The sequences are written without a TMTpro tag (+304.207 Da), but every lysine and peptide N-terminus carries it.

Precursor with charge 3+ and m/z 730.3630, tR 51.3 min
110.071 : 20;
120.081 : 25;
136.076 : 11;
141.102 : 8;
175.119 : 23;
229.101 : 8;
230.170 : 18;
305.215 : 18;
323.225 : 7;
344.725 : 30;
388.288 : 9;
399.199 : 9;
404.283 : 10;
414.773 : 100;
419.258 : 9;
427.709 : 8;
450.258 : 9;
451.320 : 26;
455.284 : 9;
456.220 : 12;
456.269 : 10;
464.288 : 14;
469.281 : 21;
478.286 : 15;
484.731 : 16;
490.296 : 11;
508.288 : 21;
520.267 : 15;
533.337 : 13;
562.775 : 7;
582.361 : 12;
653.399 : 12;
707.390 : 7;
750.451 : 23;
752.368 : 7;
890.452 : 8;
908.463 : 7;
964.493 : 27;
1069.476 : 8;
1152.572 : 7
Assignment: SVSENSLVAMDFSGQTGR (90%)
Modified residues: only the fixed ones
Precursor error: -3.8 ppm
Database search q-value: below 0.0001
Species: Homo sapiens
Precursor neutral mass: 2188.067 Da
Stretches of unproven order: S1-E4, N5-S6, L7-V8, A9-D11, F12-G17
Peak assignments: 120.081 immonium F | 175.119 y1+ | 305.215 tag ion | 707.390 b4+ | 752.368 y7+ | 890.452 b6-H2O+ | 908.463 b6+ | 1069.476 y10+

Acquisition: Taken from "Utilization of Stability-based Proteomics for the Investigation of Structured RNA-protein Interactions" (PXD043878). Organism of origin: Homo sapiens. Sample details: strain: LNCaP; material: nuclear lysate. Digestion of the proteins employed trypsin. Data were collected with HCD fragmentation on Orbitrap Exploris 480.